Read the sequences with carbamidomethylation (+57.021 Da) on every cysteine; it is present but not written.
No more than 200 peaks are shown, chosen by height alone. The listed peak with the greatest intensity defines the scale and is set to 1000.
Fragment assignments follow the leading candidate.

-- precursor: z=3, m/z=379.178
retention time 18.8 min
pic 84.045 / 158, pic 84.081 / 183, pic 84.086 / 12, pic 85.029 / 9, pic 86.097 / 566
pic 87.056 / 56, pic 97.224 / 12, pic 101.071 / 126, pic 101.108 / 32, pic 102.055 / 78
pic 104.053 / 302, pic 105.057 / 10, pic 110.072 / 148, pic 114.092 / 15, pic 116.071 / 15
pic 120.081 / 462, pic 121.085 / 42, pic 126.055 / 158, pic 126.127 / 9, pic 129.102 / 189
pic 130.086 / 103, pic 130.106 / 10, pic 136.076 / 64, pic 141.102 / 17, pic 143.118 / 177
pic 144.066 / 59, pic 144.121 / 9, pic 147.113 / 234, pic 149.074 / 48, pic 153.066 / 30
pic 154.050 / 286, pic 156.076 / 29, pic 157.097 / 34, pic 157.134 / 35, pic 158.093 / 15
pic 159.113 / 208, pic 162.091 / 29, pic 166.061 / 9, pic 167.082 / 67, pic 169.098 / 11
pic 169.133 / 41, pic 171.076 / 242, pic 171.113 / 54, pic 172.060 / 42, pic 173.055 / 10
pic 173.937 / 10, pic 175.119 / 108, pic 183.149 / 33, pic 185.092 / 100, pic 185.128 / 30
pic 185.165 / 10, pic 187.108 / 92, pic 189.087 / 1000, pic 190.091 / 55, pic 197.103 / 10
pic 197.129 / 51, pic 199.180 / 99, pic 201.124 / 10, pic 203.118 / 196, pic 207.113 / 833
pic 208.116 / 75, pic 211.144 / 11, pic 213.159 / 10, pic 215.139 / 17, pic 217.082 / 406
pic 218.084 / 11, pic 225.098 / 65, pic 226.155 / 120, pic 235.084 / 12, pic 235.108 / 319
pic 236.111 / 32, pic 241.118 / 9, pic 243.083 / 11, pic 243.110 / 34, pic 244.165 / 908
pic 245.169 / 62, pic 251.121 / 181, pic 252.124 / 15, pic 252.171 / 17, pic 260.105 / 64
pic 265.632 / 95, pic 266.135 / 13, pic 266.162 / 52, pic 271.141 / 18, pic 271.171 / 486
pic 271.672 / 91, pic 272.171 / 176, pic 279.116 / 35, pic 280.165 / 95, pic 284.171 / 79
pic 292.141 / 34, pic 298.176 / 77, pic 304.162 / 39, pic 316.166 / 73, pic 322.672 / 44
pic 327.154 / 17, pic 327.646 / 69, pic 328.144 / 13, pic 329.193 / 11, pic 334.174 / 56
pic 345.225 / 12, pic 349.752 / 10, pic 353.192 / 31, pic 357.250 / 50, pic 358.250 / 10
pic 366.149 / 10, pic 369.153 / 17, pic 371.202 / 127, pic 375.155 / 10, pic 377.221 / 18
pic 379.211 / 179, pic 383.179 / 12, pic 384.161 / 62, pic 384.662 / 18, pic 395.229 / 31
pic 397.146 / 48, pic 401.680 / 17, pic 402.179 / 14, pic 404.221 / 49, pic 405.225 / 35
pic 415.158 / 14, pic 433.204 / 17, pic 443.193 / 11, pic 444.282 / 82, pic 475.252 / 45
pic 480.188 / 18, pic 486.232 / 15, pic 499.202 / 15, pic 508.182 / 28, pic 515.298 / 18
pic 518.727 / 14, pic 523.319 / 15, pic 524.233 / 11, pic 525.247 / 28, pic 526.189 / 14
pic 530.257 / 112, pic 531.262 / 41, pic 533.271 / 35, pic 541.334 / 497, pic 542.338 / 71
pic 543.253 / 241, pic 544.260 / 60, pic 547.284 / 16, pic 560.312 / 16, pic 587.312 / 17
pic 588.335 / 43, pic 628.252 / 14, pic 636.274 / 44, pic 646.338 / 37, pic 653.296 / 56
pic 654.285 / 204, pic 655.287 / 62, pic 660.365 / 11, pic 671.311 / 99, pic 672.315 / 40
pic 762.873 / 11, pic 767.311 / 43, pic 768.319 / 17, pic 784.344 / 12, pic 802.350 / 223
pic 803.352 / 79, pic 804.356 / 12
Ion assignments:
147.113 → y1+ +K
284.171 → y2+ +H
371.202 → y3+ +S
486.232 → y4+ +D
543.253 → y5+ +G
671.311 → y6+ +Q
802.350 → y7+ +M
401.680 → y7++
518.727 → y9++ +SF
187.108 → b2+ +VS
334.174 → b3+ +F
129.102 → y1-H2O+
130.086 → y1-NH3+
266.162 → y2-H2O+
353.192 → y3-H2O+
235.108 → y4-NH3++
525.247 → y5-H2O+
653.296 → y6-H2O+
654.285 → y6-NH3+
327.154 → y6-H2O++
327.646 → y6-NH3++
784.344 → y7-H2O+
169.098 → b2-H2O+
316.166 → b3-H2O+
159.113 → a2+
366.149 → int(SFM)
397.146 → int(GDSH)
84.045 → imm Q-NH3
84.081 → imm K-NH3
101.071 → imm Q
101.108 → imm K
104.053 → imm M
110.072 → imm H
120.081 → imm F
105.057 → imm M isotope
121.085 → imm F isotope
130.106 → y1-H2O+ isotope
402.179 → y7++ isotope
544.260 → y5+ isotope
655.287 → y6-NH3+ isotope
672.315 → y6+ isotope
803.352 → y7+ isotope
804.356 → y7+ 2nd isotope
Proposed peptides:
1. VSFMQGDSHK (near certain)
Calculated monoisotopic mass: 1134.5128 Da
Bonds covered: 9 of 9
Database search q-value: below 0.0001
Taxon: Myxococcus xanthus
Neutral mass: 1134.512 Da

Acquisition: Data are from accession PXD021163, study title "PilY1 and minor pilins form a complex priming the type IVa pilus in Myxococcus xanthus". The sample derives from Myxococcus xanthus DK 1622. The sample: strain: DK1622 derivative. The proteins were cleaved with trypsin. Measurements were performed with Q Exactive as the instrument.